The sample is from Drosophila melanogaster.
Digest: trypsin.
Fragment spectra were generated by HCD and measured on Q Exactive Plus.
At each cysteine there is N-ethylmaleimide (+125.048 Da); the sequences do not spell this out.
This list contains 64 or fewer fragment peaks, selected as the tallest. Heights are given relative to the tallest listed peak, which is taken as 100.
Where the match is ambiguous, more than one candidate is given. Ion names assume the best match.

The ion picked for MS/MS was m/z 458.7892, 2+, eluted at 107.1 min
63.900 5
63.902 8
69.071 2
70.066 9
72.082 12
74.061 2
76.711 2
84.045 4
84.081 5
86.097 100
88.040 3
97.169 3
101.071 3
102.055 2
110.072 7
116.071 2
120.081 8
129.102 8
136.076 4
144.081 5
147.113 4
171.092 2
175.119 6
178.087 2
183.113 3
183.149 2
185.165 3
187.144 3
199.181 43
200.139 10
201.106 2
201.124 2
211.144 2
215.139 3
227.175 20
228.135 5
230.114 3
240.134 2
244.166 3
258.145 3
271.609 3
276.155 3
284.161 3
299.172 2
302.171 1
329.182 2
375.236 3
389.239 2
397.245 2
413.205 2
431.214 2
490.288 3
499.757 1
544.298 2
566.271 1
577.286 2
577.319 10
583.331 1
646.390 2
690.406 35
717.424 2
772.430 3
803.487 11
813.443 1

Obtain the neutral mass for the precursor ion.
M = (m/z − 1.00728) × 2 = 915.564 Da.

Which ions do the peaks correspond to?
74.061,imm(T)
84.045,imm(E-H2O)
84.081,imm(K-NH3)
86.097,imm(L/I)
102.055,imm(E)
129.102,y1-H2O
147.113,y1
183.113,int(IS-H2O)
187.144,int(TL-CO)
199.181,a2
201.124,int(IS)
215.139,int(TL)
227.175,b2
258.145,y2-H2O
276.155,y2
284.161,int(IST-H2O)
302.171,int(IST)
389.239,y3
431.214,int(STLE)
490.288,y4
577.319,y5
690.406,y6
803.487,y7

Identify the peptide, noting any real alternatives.
1) ILISTLEK | confident, 99%

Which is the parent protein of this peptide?
Transcription-associated protein 1 (Nipped-A, Q8I8U7), residues 3112 to 3119.

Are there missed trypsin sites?
Missed sites: 0.

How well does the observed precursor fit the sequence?
-0.3 ppm, based on a calculated m/z of 458.7893.